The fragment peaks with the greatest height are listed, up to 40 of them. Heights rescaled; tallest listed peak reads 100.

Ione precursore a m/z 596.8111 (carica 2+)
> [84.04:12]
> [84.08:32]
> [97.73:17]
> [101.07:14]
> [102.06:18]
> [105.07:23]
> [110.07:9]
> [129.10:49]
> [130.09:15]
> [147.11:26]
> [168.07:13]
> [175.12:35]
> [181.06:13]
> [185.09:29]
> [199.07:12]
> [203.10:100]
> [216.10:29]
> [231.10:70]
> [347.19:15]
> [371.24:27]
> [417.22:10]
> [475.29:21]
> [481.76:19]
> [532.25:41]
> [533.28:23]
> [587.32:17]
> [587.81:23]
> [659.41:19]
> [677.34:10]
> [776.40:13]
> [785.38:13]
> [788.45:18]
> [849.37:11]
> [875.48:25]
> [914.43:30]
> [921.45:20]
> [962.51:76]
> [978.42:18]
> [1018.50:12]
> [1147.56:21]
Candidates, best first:
* TESSEALKAEK (confidence 0.90)
Mods: none | Elemental formula: C49H85N13O21 | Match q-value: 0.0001 | Observed mass: 1191.608 Da | Order taken from the database: T1-E2, A6-L7, A9-E10
Ions assigned: 84.04: immonium E-H2O, 84.08: immonium K-NH3, 102.06: immonium E, 129.10: y1-H2O, 130.09: y1-NH3, 147.11: y1, 203.10: a2, 231.10: b2, 347.19: y3, 475.29: y4, 481.76: y9²⁺, 659.41: y6, 788.45: y7, 875.48: y8, 962.51: y9

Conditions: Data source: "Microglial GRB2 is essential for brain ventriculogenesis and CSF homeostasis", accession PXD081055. The sample was taken from Mus musculus. The sample: material: whole brain; genotype: microglia-specific Grb2 knockout (Cx3cr1-Cre Grb2 fl/fl); health: hydrocephalus. Proteolytic enzyme: trypsin. The spectra come from Q Exactive Plus, and fragmentation was by HCD.